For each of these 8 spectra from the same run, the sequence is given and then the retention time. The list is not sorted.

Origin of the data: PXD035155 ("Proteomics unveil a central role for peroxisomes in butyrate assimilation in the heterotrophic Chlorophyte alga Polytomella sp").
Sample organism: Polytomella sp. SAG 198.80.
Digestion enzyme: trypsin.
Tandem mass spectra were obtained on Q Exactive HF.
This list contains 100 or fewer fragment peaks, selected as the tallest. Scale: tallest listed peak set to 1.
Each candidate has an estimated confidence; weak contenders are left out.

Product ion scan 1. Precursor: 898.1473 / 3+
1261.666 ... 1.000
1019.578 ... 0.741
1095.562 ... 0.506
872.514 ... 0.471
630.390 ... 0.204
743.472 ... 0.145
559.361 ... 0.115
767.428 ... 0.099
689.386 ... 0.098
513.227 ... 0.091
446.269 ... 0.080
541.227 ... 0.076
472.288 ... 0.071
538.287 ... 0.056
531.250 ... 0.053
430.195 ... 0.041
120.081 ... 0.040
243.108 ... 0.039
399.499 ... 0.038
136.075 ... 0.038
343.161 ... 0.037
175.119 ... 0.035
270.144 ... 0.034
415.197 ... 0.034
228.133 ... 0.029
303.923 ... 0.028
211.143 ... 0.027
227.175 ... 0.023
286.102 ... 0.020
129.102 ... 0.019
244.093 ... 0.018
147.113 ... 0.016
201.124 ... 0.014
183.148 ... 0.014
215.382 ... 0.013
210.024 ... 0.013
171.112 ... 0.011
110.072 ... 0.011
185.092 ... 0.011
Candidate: INDSTIIGYVNQLNQFELALSLAR (confident, 99%)
Matched peaks: y11 at 1261.67; y9 at 1019.58; y8 at 872.51; y6 at 630.39; y7 at 743.47; y5 at 559.36; b5-H2O at 513.23; y4 at 446.27; b5 at 531.25; b4 at 430.20; imm F at 120.08; internal-NQ at 243.11; imm Y at 136.08; b3 at 343.16; y1 at 175.12; b2 at 228.13; internal-II at 227.18; internal-LS at 201.12; internal-IG at 171.11
RT (min): 65.9

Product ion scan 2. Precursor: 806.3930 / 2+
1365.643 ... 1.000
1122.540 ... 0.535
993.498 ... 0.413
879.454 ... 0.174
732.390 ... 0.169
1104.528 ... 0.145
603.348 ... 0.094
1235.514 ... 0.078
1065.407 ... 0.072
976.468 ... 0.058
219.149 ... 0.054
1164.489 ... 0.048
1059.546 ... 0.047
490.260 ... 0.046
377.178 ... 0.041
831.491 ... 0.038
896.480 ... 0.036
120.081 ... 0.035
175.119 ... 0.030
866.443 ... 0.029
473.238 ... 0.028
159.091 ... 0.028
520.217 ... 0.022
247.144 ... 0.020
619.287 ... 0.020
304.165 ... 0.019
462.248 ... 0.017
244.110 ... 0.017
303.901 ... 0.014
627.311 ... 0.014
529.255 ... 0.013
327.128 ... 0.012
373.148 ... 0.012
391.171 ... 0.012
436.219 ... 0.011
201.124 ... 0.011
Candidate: VFGWENFELISDR (confident, 99%)
Matched peaks: y11 at 1365.64; y8 at 993.50; y7 at 879.45; y6 at 732.39; y5 at 603.35; y8-NH3 at 976.47; a2 at 219.15; y4 at 490.26; y3 at 377.18; imm F at 120.08; y1 at 175.12; y4-NH3 at 473.24; imm W at 159.09; internal-FGWE at 520.22; b2 at 247.14; b5 at 619.29; b3 at 304.17; internal-GW at 244.11; internal-GWE at 373.15; internal-IS at 201.12
RT (min): 54.1

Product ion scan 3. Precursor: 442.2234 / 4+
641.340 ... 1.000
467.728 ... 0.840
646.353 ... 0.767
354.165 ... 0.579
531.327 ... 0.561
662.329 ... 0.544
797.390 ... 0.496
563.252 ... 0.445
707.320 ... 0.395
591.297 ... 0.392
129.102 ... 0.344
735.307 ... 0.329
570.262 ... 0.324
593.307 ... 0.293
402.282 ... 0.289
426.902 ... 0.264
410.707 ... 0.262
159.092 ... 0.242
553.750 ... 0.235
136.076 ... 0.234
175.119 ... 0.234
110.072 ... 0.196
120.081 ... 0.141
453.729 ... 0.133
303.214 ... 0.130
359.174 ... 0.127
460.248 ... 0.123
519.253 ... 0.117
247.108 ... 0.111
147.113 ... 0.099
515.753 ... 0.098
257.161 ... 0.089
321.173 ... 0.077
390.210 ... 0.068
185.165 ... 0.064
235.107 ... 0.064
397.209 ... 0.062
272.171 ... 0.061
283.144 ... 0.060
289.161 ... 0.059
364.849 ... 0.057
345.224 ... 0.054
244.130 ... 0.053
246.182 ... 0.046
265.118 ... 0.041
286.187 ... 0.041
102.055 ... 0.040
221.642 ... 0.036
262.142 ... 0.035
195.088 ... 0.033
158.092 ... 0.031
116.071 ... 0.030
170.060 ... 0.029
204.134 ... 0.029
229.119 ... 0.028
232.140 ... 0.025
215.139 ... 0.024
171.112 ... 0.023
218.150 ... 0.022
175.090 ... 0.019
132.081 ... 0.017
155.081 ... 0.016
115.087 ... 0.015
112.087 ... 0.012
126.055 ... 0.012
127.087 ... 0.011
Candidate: HGGRPSDLNWDEVKR (confident, 99%)
Matched peaks: b9²⁺ at 467.73; y5 at 646.35; b7²⁺ at 354.17; y4 at 531.33; b7 at 707.32; y3 at 402.28; b8²⁺ at 410.71; imm W at 159.09; y1 at 175.12; imm H at 110.07; y2 at 303.21; y4-H2O²⁺ at 257.16; b5-H2O²⁺ at 244.13; y2-NH3 at 286.19; imm E at 102.06; b2 at 195.09; y1-NH3 at 158.09; internal-DL at 229.12; imm R-NH3 at 112.09
RT (min): 12.2

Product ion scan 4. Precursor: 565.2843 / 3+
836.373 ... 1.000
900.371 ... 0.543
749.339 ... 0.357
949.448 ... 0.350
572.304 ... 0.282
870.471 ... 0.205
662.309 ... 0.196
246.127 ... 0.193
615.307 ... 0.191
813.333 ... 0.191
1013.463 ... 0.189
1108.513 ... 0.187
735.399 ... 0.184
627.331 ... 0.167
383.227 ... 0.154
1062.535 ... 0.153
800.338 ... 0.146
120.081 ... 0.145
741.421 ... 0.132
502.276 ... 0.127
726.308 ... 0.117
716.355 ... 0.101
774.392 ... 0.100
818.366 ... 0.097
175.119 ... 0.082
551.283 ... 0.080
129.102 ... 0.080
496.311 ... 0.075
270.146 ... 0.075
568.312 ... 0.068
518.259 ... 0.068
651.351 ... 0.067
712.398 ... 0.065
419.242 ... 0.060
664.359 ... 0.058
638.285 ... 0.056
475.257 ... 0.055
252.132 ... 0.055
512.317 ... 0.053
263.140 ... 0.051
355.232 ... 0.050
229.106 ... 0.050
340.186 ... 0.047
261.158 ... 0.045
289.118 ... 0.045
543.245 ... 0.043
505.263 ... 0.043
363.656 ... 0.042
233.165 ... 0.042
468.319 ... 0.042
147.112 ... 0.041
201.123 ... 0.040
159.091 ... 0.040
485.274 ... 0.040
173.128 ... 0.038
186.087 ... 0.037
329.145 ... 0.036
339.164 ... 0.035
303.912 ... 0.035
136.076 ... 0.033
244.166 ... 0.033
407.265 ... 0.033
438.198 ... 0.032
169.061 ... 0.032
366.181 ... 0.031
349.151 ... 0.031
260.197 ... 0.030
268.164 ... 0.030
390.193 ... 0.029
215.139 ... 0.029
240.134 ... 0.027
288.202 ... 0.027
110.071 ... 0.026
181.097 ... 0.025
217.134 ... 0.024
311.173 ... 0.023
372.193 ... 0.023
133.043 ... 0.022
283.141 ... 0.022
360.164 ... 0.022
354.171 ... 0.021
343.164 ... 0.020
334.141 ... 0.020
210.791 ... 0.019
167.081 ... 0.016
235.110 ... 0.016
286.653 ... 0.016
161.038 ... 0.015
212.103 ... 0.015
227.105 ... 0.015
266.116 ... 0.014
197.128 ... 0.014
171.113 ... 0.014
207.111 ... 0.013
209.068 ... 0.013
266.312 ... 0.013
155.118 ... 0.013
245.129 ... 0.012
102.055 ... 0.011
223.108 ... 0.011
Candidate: ANPTALLLSSC[+57.0215]M[+15.9949]MLR (fairly confident, 95%)
Matched peaks: y7-CH4SO at 836.37; y7 at 900.37; y6-CH4SO at 749.34; y5-CH4SO at 662.31; y6 at 813.33; y8 at 1013.46; internal-PTAL at 383.23; y9-CH4SO at 1062.54; y4-CH4SO at 502.28; y5 at 726.31; y1 at 175.12; b6-NH3 at 551.28; internal-PTALL at 496.31; internal-PTA at 270.15; b6 at 568.31; y3 at 419.24; b7-NH3 at 664.36; internal-PTA-H2O at 252.13; y5²⁺ at 363.66; b2 at 186.09; b5-NH3 at 438.20; b2-NH3 at 169.06; y2 at 288.20; imm C(cam) at 133.04; b3 at 283.14; b3-NH3 at 266.12
RT (min): 45.9

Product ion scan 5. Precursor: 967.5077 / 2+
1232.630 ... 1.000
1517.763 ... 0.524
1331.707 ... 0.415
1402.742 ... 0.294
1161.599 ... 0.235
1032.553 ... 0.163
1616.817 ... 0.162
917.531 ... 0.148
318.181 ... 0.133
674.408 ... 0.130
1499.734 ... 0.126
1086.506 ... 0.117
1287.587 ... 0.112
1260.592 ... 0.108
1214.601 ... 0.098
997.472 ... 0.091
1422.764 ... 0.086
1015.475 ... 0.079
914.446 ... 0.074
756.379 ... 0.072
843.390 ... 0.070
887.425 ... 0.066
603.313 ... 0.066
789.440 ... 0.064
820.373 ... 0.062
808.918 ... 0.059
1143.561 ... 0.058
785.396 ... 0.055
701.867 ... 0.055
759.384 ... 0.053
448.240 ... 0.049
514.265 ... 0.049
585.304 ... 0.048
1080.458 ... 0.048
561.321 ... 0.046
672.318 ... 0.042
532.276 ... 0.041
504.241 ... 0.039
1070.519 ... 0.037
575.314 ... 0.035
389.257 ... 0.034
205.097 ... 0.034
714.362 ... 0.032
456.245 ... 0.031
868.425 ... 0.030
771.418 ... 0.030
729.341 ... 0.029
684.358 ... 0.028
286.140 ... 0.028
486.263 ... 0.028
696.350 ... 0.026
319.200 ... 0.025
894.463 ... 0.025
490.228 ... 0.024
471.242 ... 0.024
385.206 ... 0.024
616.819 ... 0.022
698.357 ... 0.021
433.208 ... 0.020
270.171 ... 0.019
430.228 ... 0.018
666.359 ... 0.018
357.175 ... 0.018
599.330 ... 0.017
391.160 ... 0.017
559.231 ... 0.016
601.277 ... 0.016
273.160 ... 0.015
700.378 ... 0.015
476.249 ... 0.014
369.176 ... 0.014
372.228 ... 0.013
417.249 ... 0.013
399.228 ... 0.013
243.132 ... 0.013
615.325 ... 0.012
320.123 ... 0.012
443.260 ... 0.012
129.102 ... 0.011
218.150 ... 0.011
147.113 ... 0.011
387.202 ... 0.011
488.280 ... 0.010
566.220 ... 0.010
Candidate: FGLVDAVAEDKDLLETAK (confident, 99%)
Matched peaks: y11 at 1232.63; y14 at 1517.76; y12 at 1331.71; y13 at 1402.74; y10 at 1161.60; y9 at 1032.55; y15 at 1616.82; y8 at 917.53; b3 at 318.18; y6 at 674.41; y14-H2O at 1499.73; b12 at 1260.59; b6 at 603.31; y7 at 789.44; y15²⁺ at 808.92; y13²⁺ at 701.87; y14²⁺ at 759.38; y4 at 448.24; b5-H2O at 514.27; b6-H2O at 585.30; y5 at 561.32; b5 at 532.28; a6 at 575.31; a4 at 389.26; b2 at 205.10; y7-H2O at 771.42; b7-H2O at 684.36; internal-VDA at 286.14; y3 at 319.20; b17²⁺ at 894.46; internal-DLLE at 471.24; internal-GLVD at 385.21; y11²⁺ at 616.82; y4-H2O at 430.23; y12²⁺ at 666.36; internal-DAVA at 357.18; b4 at 417.25; internal-LE at 243.13; y1-H2O at 129.10; y2 at 218.15; y1 at 147.11
RT (min): 45.5

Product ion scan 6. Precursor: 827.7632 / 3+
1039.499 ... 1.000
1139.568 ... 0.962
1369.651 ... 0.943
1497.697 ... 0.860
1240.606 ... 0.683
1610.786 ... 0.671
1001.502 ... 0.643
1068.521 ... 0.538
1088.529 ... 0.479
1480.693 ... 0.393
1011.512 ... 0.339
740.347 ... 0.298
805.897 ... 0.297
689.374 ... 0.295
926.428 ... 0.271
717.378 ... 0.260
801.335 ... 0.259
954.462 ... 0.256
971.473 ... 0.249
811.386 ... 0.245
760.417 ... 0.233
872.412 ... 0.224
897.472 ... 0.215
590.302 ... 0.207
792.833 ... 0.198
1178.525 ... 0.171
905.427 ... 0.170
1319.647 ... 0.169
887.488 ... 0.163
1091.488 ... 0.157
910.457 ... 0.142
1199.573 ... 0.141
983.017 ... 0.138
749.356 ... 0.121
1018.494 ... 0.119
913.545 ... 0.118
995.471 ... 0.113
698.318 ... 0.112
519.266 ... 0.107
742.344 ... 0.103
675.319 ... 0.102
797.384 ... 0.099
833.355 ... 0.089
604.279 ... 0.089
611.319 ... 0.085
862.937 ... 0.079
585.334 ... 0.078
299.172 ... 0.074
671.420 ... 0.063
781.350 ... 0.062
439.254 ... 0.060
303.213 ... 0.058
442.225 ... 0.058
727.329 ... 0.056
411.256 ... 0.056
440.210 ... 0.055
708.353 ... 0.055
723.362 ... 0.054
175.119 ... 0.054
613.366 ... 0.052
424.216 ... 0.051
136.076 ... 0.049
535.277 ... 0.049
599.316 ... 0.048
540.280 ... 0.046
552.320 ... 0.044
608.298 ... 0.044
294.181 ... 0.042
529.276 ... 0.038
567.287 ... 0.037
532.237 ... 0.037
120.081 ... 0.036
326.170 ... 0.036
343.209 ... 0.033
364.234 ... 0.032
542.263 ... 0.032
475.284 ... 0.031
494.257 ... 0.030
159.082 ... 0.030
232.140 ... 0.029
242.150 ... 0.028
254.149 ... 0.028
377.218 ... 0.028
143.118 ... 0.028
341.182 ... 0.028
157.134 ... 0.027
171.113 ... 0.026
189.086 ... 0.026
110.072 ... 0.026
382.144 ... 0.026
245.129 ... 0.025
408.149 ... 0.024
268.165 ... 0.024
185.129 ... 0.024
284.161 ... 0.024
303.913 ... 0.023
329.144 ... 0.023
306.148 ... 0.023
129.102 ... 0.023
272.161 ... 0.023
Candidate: TSIGTIANLLQETAGNHAVATWGR (confident, 99%)
Matched peaks: y11 at 1139.57; y13 at 1369.65; y14 at 1497.70; y12 at 1240.61; y15 at 1610.79; y10 at 1068.52; y14-NH3 at 1480.69; y9 at 1011.51; y14-H2O²⁺ at 740.35; y15²⁺ at 805.90; y6 at 689.37; y7 at 760.42; y8 at 897.47; y5 at 590.30; y17-H2O²⁺ at 910.46; y14²⁺ at 749.36; y4 at 519.27; y15-NH3²⁺ at 797.38; internal-IAN at 299.17; b5-H2O at 442.23; y1 at 175.12; y2 at 232.14; internal-LQ at 242.15; internal-IGT-H2O at 254.15; internal-IG-CO at 143.12; b4-H2O at 341.18; internal-IA-CO at 157.13; internal-IG at 171.11; b2 at 189.09; imm H at 110.07; internal-IA at 185.13; b3-H2O at 284.16; internal-IGT at 272.16
RT (min): 53.3

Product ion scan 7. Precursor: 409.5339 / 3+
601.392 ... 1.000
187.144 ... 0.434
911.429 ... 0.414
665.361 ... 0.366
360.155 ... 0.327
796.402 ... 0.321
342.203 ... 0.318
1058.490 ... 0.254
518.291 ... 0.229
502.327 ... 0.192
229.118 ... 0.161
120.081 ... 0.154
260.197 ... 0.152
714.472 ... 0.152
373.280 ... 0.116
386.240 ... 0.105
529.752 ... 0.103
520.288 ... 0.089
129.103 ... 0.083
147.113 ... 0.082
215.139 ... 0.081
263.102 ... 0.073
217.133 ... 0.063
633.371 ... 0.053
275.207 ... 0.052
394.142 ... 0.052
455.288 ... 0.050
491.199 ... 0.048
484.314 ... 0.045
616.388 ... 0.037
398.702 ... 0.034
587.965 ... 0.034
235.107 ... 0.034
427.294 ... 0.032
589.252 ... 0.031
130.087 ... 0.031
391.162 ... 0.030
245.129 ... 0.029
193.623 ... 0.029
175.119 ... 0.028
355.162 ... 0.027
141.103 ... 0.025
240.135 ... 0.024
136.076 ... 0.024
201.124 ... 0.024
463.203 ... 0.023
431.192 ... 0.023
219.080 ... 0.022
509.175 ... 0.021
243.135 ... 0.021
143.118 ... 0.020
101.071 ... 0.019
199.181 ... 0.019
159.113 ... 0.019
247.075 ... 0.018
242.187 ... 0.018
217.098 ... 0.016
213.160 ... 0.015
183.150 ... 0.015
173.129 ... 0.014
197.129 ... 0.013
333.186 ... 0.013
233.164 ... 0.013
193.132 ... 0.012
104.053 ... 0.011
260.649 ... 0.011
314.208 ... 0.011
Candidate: APFDMFDQKK (confident, 99%)
Matched peaks: y7 at 911.43; y5 at 665.36; internal-PFD at 360.16; y6 at 796.40; y8 at 1058.49; y4 at 518.29; imm F at 120.08; y3-NH3 at 386.24; y8²⁺ at 529.75; y1-H2O at 129.10; y1 at 147.11; y2 at 275.21; internal-FDM at 394.14; internal-PFDM at 491.20; y6²⁺ at 398.70; y1-NH3 at 130.09; internal-FDQ at 391.16; y3-NH3²⁺ at 193.62; a2 at 141.10; b4 at 431.19; imm Q at 101.07; y5²⁺ at 333.19; imm M at 104.05
RT (min): 25.2

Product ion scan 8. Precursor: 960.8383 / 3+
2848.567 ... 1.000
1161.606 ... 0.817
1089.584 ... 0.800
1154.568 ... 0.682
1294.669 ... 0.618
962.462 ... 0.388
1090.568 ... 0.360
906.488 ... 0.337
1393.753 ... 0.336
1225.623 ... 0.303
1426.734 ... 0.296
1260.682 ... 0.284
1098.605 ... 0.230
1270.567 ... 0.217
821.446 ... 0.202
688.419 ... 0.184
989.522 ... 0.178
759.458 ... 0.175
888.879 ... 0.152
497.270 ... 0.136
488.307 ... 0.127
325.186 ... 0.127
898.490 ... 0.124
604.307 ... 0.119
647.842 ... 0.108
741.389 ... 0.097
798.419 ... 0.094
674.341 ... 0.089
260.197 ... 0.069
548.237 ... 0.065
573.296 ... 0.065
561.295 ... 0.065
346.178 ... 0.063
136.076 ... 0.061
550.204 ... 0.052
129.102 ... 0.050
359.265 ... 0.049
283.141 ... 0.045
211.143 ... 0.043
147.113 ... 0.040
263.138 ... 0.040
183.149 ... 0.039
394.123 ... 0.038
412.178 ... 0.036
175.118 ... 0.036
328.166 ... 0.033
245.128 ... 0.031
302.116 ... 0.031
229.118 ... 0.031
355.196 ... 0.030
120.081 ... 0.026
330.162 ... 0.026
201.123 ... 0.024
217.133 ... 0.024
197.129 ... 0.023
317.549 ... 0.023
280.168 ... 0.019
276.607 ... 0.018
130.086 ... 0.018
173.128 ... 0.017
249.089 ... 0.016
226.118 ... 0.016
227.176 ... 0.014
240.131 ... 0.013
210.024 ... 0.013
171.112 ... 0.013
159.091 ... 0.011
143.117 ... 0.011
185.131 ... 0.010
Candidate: GDKPVPINPFTAGVYVATM[+15.9949]M[+15.9949]ATVEVLK (confident, 99%)
Matched peaks: y10 at 1154.57; b13 at 1294.67; y8 at 906.49; b14 at 1393.75; y11 at 1225.62; y12-CH4SO at 1260.68; b8 at 821.45; y6 at 688.42; y7 at 759.46; b5 at 497.27; y4 at 488.31; internal-PIN at 325.19; y11-H2O²⁺ at 604.31; b13²⁺ at 647.84; y2 at 260.20; internal-PFT at 346.18; imm Y at 136.08; y1-H2O at 129.10; y3 at 359.27; b3-H2O at 283.14; y1 at 147.11; internal-PFT-H2O at 328.17; imm F at 120.08; y1-NH3 at 130.09; b5-H2O²⁺ at 240.13
RT (min): 57.5